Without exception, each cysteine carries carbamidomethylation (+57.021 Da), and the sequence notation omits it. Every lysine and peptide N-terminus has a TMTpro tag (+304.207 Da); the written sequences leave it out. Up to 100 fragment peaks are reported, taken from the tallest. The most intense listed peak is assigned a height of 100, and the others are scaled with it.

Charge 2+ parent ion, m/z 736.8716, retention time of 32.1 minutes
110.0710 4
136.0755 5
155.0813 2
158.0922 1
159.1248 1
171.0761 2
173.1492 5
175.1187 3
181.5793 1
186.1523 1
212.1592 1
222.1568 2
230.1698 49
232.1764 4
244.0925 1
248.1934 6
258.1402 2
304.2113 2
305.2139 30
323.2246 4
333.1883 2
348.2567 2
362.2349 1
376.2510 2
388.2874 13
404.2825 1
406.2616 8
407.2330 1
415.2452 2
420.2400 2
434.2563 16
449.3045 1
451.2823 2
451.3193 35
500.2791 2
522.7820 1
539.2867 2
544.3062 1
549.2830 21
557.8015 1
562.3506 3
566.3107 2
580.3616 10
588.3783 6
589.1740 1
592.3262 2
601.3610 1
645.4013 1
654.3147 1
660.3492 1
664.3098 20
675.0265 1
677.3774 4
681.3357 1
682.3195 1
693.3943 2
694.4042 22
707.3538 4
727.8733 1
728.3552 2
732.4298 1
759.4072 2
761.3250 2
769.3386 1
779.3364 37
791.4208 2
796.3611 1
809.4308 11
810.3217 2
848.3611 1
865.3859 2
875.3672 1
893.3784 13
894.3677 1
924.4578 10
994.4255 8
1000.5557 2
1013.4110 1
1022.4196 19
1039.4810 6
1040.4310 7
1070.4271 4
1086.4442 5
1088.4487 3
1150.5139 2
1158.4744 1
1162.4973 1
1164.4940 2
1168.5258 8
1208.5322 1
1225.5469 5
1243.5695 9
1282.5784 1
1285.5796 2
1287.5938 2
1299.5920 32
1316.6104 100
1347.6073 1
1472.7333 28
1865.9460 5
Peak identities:
* 451.32 = y1+
* 580.36 = y2+
* 694.40 = y3+
* 809.43 = y4+
* 924.46 = y5+
* 1039.48 = y6+
* 434.26 = b1+
* 549.28 = b2+
* 664.31 = b3+
* 779.34 = b4+
* 893.38 = b5+
* 1022.42 = b6+
* 562.35 = y2-H2O+
* 677.38 = y3-NH3+
* 791.42 = y4-H2O+
* 761.33 = b4-H2O+
* 875.37 = b5-H2O+
* 406.26 = a1+
* 865.39 = a5+
* 994.43 = a6+
* 728.36 = prec-NH3++
* 1472.73 = prec+
* 305.21 = tag ion
Potential peptides: {"EDDDNEK": 0.99}
Mods: only the fixed ones; Elemental formula: C48[13C]14H99N11[15N]4O25; Theoretical neutral mass: 1471.7288 Da; Cleavages seen: 6 of 6; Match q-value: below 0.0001; Protein match: Protein CDV3 (Cdv3, Q4VAA2); Protein's organism: Mus musculus

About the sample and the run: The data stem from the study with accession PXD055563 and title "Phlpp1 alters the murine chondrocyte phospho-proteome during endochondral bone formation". Species: Mus musculus. Sample conditions: material: chondrocytes; extract: total protein (unenriched); fraction: 05. enzyme=trypsin. Which instrument? Orbitrap Fusion Lumos.